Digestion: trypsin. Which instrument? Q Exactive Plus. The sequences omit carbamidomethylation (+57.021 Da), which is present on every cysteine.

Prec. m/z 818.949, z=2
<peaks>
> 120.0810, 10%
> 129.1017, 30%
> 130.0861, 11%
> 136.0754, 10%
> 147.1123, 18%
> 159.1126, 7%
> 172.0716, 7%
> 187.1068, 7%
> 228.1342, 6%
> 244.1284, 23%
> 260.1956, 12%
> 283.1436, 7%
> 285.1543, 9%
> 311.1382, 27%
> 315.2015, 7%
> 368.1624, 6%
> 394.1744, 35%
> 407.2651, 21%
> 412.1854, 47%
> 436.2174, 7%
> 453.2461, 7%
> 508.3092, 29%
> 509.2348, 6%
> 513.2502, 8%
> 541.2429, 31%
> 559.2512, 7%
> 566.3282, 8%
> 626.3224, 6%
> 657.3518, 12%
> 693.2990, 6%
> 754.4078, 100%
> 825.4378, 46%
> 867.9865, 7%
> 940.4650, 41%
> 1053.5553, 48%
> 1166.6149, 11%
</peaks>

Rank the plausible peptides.
SVGVQLLDAPPGQEVK, probability 0.99

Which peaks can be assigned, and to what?
* 129.1017 = y1-H2O
* 130.0861 = y1-NH3
* 147.1123 = y1
* 159.1126 = a2
* 187.1068 = b2
* 228.1342 = int(VQ)
* 244.1284 = b3
* 285.1543 = int(GVQ)
* 453.2461 = b5-H2O
* 509.2348 = int(PPGQE)
* 566.3282 = b6-H2O
* 657.3518 = y6
* 754.4078 = y7
* 825.4378 = y8
* 940.4650 = y9
* 1053.5553 = y10

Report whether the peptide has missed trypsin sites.
No.

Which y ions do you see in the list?
y1, y6, y7, y8, y9 and y10.

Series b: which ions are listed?
b2 and b3.